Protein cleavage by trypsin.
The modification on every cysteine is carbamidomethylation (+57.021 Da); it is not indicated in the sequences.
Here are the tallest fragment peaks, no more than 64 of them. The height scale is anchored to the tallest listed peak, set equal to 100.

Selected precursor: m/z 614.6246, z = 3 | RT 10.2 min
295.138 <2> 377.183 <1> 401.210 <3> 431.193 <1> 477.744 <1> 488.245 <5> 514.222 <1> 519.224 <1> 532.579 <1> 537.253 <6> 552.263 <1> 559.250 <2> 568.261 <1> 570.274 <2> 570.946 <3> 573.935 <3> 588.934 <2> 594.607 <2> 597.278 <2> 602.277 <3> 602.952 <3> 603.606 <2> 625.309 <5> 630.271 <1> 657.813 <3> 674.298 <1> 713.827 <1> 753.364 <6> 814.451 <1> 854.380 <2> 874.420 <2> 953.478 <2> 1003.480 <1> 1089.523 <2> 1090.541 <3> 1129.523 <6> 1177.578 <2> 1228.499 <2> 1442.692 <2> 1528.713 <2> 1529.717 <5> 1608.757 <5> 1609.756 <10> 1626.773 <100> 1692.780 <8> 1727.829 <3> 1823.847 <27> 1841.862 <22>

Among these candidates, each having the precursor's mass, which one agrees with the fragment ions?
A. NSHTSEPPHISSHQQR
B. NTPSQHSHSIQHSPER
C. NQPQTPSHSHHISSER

Final answer: B, NTPSQHSHSIQHSPER.

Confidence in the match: firm, 99%
Annotation:
  1626.77 y14
  1841.86 parent
  1609.76 y14-NH3
  537.25 y9-NH3^2
  753.36 y6
  625.31 y5
  488.25 y4
  1529.72 y13
  1608.76 y14-H2O
  1090.54 y9
  1727.83 y15
  401.21 y3
  657.81 y11^2
  1089.52 b10
  1442.69 y12
  953.48 y8
  295.14 b3-H2O
  1177.58 y10
  674.30 PSQHSH internal
  377.18 y6^2